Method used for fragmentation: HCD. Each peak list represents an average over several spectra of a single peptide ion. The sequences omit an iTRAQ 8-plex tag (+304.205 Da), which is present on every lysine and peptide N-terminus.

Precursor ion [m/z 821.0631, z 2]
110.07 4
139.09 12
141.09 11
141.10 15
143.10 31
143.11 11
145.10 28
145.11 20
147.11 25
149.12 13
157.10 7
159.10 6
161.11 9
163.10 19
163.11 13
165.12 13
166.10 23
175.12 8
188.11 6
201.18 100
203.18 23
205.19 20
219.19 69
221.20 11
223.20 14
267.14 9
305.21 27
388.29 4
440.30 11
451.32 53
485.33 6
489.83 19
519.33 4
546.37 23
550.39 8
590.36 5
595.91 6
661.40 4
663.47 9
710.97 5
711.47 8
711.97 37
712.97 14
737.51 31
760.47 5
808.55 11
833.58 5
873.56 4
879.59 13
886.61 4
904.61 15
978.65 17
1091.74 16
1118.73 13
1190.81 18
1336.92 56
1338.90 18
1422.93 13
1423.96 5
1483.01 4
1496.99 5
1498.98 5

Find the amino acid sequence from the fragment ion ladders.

Neutral mass 1640.112 Da (precursor m/z 821.0631, 2+).

y ions in order from the C-terminus, measured from water plus a proton (19.018):
y1 451.32: +432.30 = K(+304.21)
y2 550.39: +99.07 = V
y3 663.47: +113.08 = L/I
y5 833.58: +170.11 = a mass that would fit A + V, or G + L/I
y6 904.61: +71.03 = A
Gap from the last y ion to MH+: 736.51 = K(+304.21) with the terminal +304.21

The b series is read from the N-terminus and starts from a proton (1.007):
b1 737.51: +736.50 = K(+304.21) with the terminal +304.21
b2 808.55: +71.04 = A
b3 879.59: +71.04 = A
b4 978.65: +99.06 = V
b5 1091.74: +113.09 = L/I
b6 1190.81: +99.07 = V
Delta (MH+ - H2O - last b): 432.30 = K(+304.21)

Assigned peptide KAAVLVK, theoretical mass 1640.112 Da. These steps cannot tell L from I.

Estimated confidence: near certain, 99%
Assigned peaks: 305.21: tag ion | 451.32: y1+ | 489.83: b4++ | 546.37: b5++ | 550.39: y2+ | 595.91: b6++ | 663.47: y3+ | 737.51: b1+ | 808.55: b2+ | 833.58: y5+ | 879.59: b3+ | 904.61: y6+ | 978.65: b4+ | 1091.74: b5+ | 1190.81: b6+